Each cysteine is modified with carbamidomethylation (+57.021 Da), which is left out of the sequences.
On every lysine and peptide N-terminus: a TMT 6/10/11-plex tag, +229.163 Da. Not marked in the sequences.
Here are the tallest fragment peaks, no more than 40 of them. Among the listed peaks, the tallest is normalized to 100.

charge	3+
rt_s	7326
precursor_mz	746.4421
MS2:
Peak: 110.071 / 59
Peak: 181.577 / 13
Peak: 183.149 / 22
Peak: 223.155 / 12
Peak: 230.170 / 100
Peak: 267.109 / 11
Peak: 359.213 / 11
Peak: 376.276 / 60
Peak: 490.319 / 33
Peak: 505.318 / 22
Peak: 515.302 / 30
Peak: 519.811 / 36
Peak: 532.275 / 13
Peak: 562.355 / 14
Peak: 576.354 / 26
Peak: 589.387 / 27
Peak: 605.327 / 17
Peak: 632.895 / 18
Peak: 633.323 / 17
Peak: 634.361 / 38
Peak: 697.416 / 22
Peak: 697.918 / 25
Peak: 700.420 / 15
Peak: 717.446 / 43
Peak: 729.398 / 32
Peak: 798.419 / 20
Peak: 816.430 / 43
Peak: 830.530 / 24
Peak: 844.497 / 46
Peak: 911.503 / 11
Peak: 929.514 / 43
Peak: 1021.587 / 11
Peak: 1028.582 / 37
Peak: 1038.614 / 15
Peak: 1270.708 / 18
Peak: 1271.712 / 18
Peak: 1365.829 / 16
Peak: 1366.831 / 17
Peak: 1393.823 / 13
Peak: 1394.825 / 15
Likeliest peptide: EIRPALELLEPIEQ[Deamidated]K
Match confidence: 0.99
Molecular formula: C96[13C]8H175N21[15N]2O30
Calculated monoisotopic mass: 2236.3084 Da
Precursor error: -1.8 ppm
Bond coverage: 8 of 14
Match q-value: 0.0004
Organism: Mus musculus
Order not fixed by the main ion series: I2-E7, P11-I12
Assignments:
230.170 → cleaved tag
359.213 → b1
376.276 → y1
505.318 → y2
519.811 → b7++
576.354 → b8++
632.895 → b9++
634.361 → y3
697.416 → b10++
697.918 → b10++ 13C
844.497 → y5
1021.587 → b7-NH3
1038.614 → b7
1365.829 → a10
1366.831 → a10 13C
1393.823 → b10
1394.825 → b10 13C

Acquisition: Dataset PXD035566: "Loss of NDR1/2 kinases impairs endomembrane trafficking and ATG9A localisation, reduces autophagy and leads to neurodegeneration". Organism of origin: Mus musculus. Experimental condition: strain: C57BL/6J background; material: hippocampus; time: postnatal day 20; extract: total proteome (phospho-enrichment flow-through), high-pH reversed-phase fraction; tmt mix: 5 control and 5 Ndr1/2 double knockout hippocampi; fraction: high-pH fraction 4. The proteins underwent trypsin digestion. Instrument: Orbitrap Eclipse; fragmentation: HCD.